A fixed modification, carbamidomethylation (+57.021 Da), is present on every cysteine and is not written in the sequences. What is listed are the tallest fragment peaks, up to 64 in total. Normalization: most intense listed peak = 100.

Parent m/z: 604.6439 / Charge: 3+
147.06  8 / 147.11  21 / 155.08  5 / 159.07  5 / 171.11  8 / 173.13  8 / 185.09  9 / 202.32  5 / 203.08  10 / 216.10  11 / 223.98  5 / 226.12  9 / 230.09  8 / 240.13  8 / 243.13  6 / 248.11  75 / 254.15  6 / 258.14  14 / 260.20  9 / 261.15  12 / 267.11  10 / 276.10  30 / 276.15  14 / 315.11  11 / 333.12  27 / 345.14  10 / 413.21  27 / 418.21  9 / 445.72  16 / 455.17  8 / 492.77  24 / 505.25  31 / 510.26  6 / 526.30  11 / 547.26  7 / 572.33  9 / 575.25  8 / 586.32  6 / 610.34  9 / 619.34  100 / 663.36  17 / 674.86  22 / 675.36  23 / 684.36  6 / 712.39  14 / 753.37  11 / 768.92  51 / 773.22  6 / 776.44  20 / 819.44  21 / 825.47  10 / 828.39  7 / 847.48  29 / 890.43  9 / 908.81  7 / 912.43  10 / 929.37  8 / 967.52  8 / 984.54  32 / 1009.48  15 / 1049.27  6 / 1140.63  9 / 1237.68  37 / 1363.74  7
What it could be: {"[Carbamyl]-MTGLEPGVHAIHIHEK": 0.85}
Chemical formula: C79H126N24O23S
Calculated mass: 1810.9148 Da
Precursor mass error: -2.7 ppm
Matched intensity: 70%
From protein: Superoxide dismutase [Cu-Zn] (Fjoh_4761, A5FAL1)
Organism: Flavobacterium johnsoniae
Precursor neutral mass: 1810.910 Da
Explained peaks:
  147.06 a1
  147.11 y1
  155.08 int. PG
  159.07 int. TG
  171.11 int. GL
  243.13 int. LE
  248.11 a2
  254.15 int. PGV
  258.14 y2-H2O
  267.11 int. HE
  276.10 b2
  276.15 y2
  315.11 b3-H2O
  333.12 b3
  413.21 y3
  492.77 y8++
  526.30 y4
  547.26 a5
  575.25 b5
  610.34 y11-H2O++
  619.34 y11++
  663.36 y5
  674.86 y12-H2O++
  675.36 y12-H2O++ M+1
  768.92 y14++
  776.44 y6
  819.44 y15++
  828.39 b8
  847.48 y7
  984.54 y8
  1140.63 y10
  1237.68 y11

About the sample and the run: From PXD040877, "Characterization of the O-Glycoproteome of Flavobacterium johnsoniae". The sample material stems from Flavobacterium johnsoniae UW101. Sample details: strain: UW101; extract: SDS-PAGE gel bands, trypsin digest. Proteins were subjected to digestion with trypsin. The data come from Orbitrap Fusion Lumos.